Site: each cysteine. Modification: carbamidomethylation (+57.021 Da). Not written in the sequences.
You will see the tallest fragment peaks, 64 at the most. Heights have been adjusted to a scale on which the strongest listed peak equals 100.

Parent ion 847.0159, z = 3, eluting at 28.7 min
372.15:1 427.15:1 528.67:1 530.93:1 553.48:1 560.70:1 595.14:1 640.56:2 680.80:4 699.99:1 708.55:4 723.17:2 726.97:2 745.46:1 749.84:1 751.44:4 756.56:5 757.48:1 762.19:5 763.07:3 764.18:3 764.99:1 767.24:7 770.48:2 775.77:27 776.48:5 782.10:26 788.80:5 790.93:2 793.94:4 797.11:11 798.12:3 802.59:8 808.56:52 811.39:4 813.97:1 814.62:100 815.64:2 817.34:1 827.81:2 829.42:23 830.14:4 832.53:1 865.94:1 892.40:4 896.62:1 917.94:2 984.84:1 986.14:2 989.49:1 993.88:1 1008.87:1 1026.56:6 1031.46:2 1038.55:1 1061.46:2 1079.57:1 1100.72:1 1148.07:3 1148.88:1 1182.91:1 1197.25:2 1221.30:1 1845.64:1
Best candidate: SS[Phospho]PKEEVASEPEEAAS[Phospho]PTT[Phospho]PKK
Estimated probability: 0.40
Lower-ranked matches: SSPKEEVAS[Phospho]EPEEAAS[Phospho]PTT[Phospho]PKK, probability 0.20; S[Phospho]SPKEEVASEPEEAAS[Phospho]PTT[Phospho]PKK, probability 0.15; SS[Phospho]PKEEVASEPEEAAS[Phospho]PT[Phospho]TPKK, probability 0.05
The peaks do not settle the modification site.
Protein's organism: Mus musculus
Ions assigned, assuming the first:
372.15 1 n/a
427.15 1 n/a
528.67 1 n/a
530.93 1 n/a
553.48 1 n/a
560.70 1 n/a
595.14 1 n/a
640.56 2 n/a
680.80 4 n/a
699.99 1 n/a
708.55 4 y12^2+
723.17 2 n/a
726.97 2 b14-H3PO4^2+
745.46 1 n/a
749.84 1 n/a
751.44 4 y6
756.56 5 n/a
757.48 1 n/a
762.19 5 n/a
763.07 3 n/a
764.18 3 n/a
764.99 1 n/a
767.24 7 n/a
770.48 2 n/a
775.77 27 b14^2+
776.48 5 n/a
782.10 26 n/a
788.80 5 n/a
790.93 2 n/a
793.94 4 n/a
797.11 11 n/a
798.12 3 n/a
802.59 8 b15-H2O^2+
808.56 52 n/a
811.39 4 b15^2+
813.97 1 n/a
814.62 100 p-H3PO4^3+
815.64 2 n/a
817.34 1 n/a
827.81 2 n/a
829.42 23 n/a
830.14 4 n/a
832.53 1 n/a
865.94 1 n/a
892.40 4 y16-H2O^2+
896.62 1 n/a
917.94 2 n/a
984.84 1 n/a
986.14 2 n/a
989.49 1 n/a
993.88 1 n/a
1008.87 1 n/a
1026.56 6 b10-H3PO4
1031.46 2 n/a
1038.55 1 n/a
1061.46 2 n/a
1079.57 1 n/a
1100.72 1 n/a
1148.07 3 b21-H3PO4^2+
1148.88 1 n/a
1182.91 1 n/a
1197.25 2 n/a
1221.30 1 n/a
1845.64 1 n/a

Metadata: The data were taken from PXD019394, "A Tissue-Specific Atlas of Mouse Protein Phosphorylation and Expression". This sample is of Mus musculus origin. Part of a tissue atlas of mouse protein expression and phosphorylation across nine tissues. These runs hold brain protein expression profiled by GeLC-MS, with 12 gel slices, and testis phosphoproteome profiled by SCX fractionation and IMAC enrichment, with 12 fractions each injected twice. Sample conditions: run type: fraction series; material: testis; extract: phosphopeptides, SCX-IMAC enrichment; fraction: 10. Digestion protease: trypsin. The fragmentation method was CID, and the measurements were made on LTQ Orbitrap. Fragment tolerance: 0.5 m/z.